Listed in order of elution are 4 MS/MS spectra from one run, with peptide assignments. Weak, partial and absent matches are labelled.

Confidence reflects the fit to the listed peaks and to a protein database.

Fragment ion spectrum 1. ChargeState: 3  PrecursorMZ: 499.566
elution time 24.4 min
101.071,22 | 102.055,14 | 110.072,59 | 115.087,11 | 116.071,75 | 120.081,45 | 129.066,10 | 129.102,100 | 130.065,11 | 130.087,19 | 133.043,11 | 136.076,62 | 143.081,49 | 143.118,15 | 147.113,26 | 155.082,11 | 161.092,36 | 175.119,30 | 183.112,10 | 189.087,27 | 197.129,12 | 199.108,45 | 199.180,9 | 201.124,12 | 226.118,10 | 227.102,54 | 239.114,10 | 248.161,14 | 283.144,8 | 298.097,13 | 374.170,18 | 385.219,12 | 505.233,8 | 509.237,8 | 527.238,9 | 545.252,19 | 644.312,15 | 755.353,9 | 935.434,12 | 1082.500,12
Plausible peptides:
1. STPEFYQVC[+57.0215]HTK | 99%
Monoisotopic mass: 1495.6766 Da | Protein: Actin-related protein 3 (ACTR3, P61158) | Location: 386-397 | Observed mass: 1495.676 Da
Assigned peaks:
101.071,22 <Imm-Q> | 102.055,14 <Imm-E> | 110.072,59 <Imm-H> | 115.087,11 <?> | 116.071,75 <y2-NH3++> | 120.081,45 <Imm-F> | 129.066,10 <?> | 129.102,100 <y1-H2O> | 130.065,11 <?> | 130.087,19 <y1-NH3> | 133.043,11 <Imm-C(cam)> | 136.076,62 <Imm-Y> | 143.081,49 <?> | 143.118,15 <?> | 147.113,26 <y1> | 155.082,11 <?> | 161.092,36 <a2> | 175.119,30 <?> | 183.112,10 <?> | 189.087,27 <b2> | 197.129,12 <?> | 199.108,45 <int TP> | 199.180,9 <?> | 201.124,12 <?> | 226.118,10 <?> | 227.102,54 <int PE> | 239.114,10 <int HT> | 248.161,14 <y2> | 283.144,8 <?> | 298.097,13 <int C[+57.0215]H> | 374.170,18 <int PEF> | 385.219,12 <y3> | 505.233,8 <?> | 509.237,8 <?> | 527.238,9 <y4-H2O> | 545.252,19 <y4> | 644.312,15 <y5> | 755.353,9 <y6-NH3> | 935.434,12 <y7> | 1082.500,12 <y8>

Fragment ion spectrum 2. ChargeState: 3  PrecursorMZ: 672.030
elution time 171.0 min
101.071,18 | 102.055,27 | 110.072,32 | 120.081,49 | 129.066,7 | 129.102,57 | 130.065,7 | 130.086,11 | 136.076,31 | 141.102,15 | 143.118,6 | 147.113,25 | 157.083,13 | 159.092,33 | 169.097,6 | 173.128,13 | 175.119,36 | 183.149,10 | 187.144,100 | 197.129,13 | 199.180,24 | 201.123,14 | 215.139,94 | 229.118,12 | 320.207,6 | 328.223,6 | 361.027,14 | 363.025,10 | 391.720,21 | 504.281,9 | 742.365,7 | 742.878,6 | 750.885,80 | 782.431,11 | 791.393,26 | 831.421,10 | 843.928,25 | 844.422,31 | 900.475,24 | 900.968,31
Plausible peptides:
1. TLLWPLRDLDTGEEVTR | 90%
Monoisotopic mass: 2013.0531 Da | Protein: Tubulin--tyrosine ligase-like protein 12 (TTLL12, Q14166) | Location: 224-240 | Observed mass: 2013.068 Da
Assigned peaks:
101.071,18 <?> | 102.055,27 <Imm-E> | 110.072,32 <?> | 120.081,49 <?> | 129.066,7 <?> | 129.102,57 <?> | 130.065,7 <?> | 130.086,11 <?> | 136.076,31 <?> | 141.102,15 <?> | 143.118,6 <?> | 147.113,25 <?> | 157.083,13 <?> | 159.092,33 <Imm-W> | 169.097,6 <?> | 173.128,13 <int VT-CO> | 175.119,36 <y1> | 183.149,10 <?> | 187.144,100 <a2> | 197.129,13 <b2-H2O> | 199.180,24 <?> | 201.123,14 <int VT> | 215.139,94 <b2> | 229.118,12 <int DL> | 320.207,6 <?> | 328.223,6 <b3> | 361.027,14 <?> | 363.025,10 <?> | 391.720,21 <?> | 504.281,9 <y4> | 742.365,7 <y13-NH3++> | 742.878,6 <?> | 750.885,80 <y13++> | 782.431,11 <?> | 791.393,26 <y7> | 831.421,10 <?> | 843.928,25 <y14++> | 844.422,31 <?> | 900.475,24 <y15++> | 900.968,31 <?>

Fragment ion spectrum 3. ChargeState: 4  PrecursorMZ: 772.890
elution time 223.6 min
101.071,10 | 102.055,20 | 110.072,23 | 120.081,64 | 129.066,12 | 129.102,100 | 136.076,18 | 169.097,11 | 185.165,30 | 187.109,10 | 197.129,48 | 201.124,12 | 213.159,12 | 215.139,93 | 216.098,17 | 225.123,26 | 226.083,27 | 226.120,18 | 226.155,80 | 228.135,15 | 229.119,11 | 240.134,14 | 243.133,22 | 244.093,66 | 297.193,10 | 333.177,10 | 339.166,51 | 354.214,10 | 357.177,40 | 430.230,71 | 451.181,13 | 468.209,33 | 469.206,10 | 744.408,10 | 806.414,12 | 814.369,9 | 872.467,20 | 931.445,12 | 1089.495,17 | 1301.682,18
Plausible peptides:
1. ELNELVSAIEEHFFQPQKYNLQPKAD via the M+1 peak | 55%
Observed mass: 3087.531 Da (M+1 peak)
Assigned peaks:
101.071,10 <Imm-Q> | 102.055,20 <a1> | 110.072,23 <Imm-H> | 120.081,64 <Imm-F> | 129.066,12 <?> | 129.102,100 <?> | 136.076,18 <Imm-Y> | 169.097,11 <int VS-H2O> | 185.165,30 <int LV-CO> | 187.109,10 <int VS> | 197.129,48 <?> | 201.124,12 <?> | 213.159,12 <int LV> | 215.139,93 <a2> | 216.098,17 <int NE-CO> | 225.123,26 <b2-H2O> | 226.083,27 <int NE-H2O> | 226.120,18 <int QP> | 226.155,80 <int PK> | 228.135,15 <int LN> | 229.119,11 <?> | 240.134,14 <?> | 243.133,22 <b2> | 244.093,66 <int NE> | 297.193,10 <int PKA> | 333.177,10 <y3> | 339.166,51 <b3-H2O> | 354.214,10 <int PQK> | 357.177,40 <b3> | 430.230,71 <y4> | 451.181,13 <?> | 468.209,33 <b4-H2O> | 469.206,10 <?> | 744.408,10 <int PQKYNL> | 806.414,12 <?> | 814.369,9 <?> | 872.467,20 <?> | 931.445,12 <y8-NH3> | 1089.495,17 <?> | 1301.682,18 <y11>

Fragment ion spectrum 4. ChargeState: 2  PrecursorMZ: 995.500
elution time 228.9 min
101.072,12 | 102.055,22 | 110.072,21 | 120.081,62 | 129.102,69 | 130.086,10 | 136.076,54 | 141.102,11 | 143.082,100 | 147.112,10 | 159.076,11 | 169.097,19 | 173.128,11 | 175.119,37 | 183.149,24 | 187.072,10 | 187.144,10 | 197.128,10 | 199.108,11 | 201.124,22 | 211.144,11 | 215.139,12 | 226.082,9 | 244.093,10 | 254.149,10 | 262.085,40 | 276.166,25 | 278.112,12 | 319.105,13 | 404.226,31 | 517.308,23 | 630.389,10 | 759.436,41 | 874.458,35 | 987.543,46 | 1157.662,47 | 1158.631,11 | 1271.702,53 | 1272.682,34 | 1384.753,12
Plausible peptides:
1. [+43.0058]-SMGEGTINGLLDELLQTR | 99%
Monoisotopic mass: 1988.9837 Da | Observed mass: 1988.985 Da
Assigned peaks:
101.072,12 <Imm-Q> | 102.055,22 <Imm-E> | 110.072,21 <?> | 120.081,62 <?> | 129.102,69 <?> | 130.086,10 <?> | 136.076,54 <?> | 141.102,11 <?> | 143.082,100 <?> | 147.112,10 <?> | 159.076,11 <int GT> | 169.097,19 <?> | 173.128,11 <?> | 175.119,37 <y1> | 183.149,24 <?> | 187.072,10 <int GE> | 187.144,10 <int TI-CO> | 197.128,10 <int TI-H2O> | 199.108,11 <?> | 201.124,22 <?> | 211.144,11 <?> | 215.139,12 <int TI> | 226.082,9 <int GEG-H2O> | 244.093,10 <int GEG> | 254.149,10 <?> | 262.085,40 <b2> | 276.166,25 <y2> | 278.112,12 <?> | 319.105,13 <b3> | 404.226,31 <y3> | 517.308,23 <y4> | 630.389,10 <y5> | 759.436,41 <y6> | 874.458,35 <y7> | 987.543,46 <y8> | 1157.662,47 <y10> | 1158.631,11 <?> | 1271.702,53 <y11> | 1272.682,34 <?> | 1384.753,12 <y12>

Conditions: In terms of species, the sample is from Homo sapiens. Sample details: material: peripheral blood mononuclear cells; treatment: untreated control; extract: cytoplasmic proteins; method: LC-MS/MS, Q Exactive. The technique used to fragment the peptides was HCD.